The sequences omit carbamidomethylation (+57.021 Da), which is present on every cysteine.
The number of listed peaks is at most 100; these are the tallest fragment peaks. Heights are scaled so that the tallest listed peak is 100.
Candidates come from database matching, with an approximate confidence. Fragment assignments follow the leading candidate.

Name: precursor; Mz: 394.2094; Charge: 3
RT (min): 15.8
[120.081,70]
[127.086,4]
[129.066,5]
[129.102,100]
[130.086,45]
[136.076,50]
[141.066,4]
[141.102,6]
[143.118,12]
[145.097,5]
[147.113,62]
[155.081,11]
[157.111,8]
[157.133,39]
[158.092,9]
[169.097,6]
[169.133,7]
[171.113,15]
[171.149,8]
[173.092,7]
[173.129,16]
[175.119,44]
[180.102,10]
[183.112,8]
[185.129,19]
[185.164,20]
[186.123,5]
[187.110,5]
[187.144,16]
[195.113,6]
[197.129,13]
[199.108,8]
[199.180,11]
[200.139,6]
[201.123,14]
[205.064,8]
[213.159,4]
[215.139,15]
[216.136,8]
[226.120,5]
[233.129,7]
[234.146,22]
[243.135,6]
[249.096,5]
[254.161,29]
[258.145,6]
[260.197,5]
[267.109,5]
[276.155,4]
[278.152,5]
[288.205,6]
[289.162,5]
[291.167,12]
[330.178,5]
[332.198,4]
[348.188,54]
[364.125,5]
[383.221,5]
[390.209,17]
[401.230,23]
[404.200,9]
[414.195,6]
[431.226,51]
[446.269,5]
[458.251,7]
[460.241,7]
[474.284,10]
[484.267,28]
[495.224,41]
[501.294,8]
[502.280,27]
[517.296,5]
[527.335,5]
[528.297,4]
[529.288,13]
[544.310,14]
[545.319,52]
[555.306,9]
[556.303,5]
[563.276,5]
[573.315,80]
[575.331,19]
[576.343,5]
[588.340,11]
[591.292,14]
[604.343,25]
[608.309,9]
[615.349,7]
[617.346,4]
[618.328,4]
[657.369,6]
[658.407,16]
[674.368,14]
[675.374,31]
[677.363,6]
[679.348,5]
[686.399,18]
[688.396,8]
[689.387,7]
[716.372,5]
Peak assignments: y1 at 147.11, y2 at 234.15, y3 at 291.17, y4 at 348.19, y5 at 495.22, y6 at 608.31, y7 at 679.35, b2 at 254.16, b3 at 401.23, b4 at 502.28, b5 at 573.32, b6 at 686.40, y1-H2O at 129.10, y1-NH3 at 130.09, y2-H2O at 216.14, y4-H2O at 330.18, y5-CH4SO at 431.23, y6-CH4SO at 544.31, y7-CH4SO at 615.35, b3-H2O at 383.22, b4-H2O at 484.27, b5-H2O at 555.31, a4 at 474.28, a5 at 545.32, a6 at 658.41, immonium F at 120.08
Leading candidate: RPFTAIM(ox)GGSK (almost certain, 99%)
Modifications: oxidation on M7 | Theoretical neutral mass: 1179.6070 Da | Error: -0.6 ppm | Intensity explained: 52% | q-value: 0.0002 | Stretches of unproven order: R1-P2

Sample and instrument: Proteolytic enzyme: trypsin. Recorded with HCD fragmentation (instrument: Q Exactive HF).